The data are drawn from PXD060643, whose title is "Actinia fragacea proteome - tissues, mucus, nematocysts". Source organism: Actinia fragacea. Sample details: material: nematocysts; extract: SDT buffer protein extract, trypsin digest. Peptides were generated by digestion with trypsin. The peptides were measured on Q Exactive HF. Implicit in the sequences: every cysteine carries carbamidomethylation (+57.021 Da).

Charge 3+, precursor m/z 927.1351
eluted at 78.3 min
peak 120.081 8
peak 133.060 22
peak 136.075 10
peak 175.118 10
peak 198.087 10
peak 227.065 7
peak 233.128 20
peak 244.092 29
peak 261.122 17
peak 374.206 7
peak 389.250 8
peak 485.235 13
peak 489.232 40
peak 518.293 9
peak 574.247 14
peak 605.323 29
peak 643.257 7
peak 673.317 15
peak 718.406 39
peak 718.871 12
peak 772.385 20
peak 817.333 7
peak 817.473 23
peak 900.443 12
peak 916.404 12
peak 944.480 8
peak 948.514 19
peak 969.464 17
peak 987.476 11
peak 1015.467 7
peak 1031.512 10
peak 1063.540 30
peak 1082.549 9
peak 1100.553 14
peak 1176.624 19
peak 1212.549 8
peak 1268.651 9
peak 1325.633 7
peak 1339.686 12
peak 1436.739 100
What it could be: {"DQPPSYEVVQSLPYLDMVISETLR": "99%"}
Molecular formula: C124H195N29O41S
Theoretical neutral mass: 2778.3786 Da
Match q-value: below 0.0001
Order taken from the database: D1-Q2, P3-E7, Q10-L12, T22-L23
What each peak is: {"y1": 175.118, "y3": 389.250, "y4": 518.293, "y5": 605.323, "y6": 718.406, "y7": 817.473, "y8": 948.514, "y9": 1063.540, "y10": 1176.624, "y11": 1339.686, "y12": 1436.739, "y12 2+": 718.871, "y22 2+": 1268.651, "b2": 244.092, "b7": 817.333, "b8": 916.404, "b9": 1015.467, "b2-NH3": 227.065, "b11-H2O": 1212.549, "b12-H2O": 1325.633, "a9": 987.476, "internal-PY-CO": 233.128, "internal-PY": 261.122, "internal-LPY": 374.206, "internal-PYLD": 489.232, "internal-PPSYE": 574.247, "internal-PPSYEV": 673.317, "immonium Y": 136.075}